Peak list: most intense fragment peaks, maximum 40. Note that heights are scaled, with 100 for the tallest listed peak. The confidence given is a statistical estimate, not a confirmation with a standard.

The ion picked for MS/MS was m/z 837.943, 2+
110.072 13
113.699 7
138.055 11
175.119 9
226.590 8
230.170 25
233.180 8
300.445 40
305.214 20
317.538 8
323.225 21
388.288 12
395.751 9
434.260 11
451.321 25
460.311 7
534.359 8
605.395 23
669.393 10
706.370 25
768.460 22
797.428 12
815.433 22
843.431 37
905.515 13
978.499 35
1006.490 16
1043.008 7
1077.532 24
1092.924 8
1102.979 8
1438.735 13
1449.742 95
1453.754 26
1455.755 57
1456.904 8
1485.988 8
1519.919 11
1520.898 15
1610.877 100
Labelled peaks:
451.321  y1 +K(tmtpro)
669.393  y3 +AM(ox)
434.260  b1 +(tmtpro)-E
706.370  b4 +TGN
843.431  b5 +H
1006.490  b6 +Y
1077.532  b7 +A
534.359  y2-CH4SO
605.395  y3-CH4SO
768.460  y4-CH4SO
815.433  y4-NH3
905.515  y5-CH4SO
978.499  a6
110.072  imm(H)
305.214  intact tag
Candidate: (tmtpro)-ETGNHYAM(ox)K(tmtpro) (0.99)
Modifications: a TMTpro tag on the N-terminus, oxidation on M8 and a TMTpro tag on K9
Elemental formula: C60[13C]14H117N15[15N]4O22S
Intensity explained: 36%
Cleavages seen: 6 of 8
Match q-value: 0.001
From protein: cAMP-dependent protein kinase catalytic subunit alpha (PRKACA, P17612)
Neutral mass: 1673.871 Da

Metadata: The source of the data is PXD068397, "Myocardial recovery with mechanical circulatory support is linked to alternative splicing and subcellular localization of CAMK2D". The origin of the sample is Homo sapiens. Digest: trypsin. Note that the instrument was Q Exactive HF-X. Processing: isotope clusters collapsed and converted to charge 1; other peaks left as measured.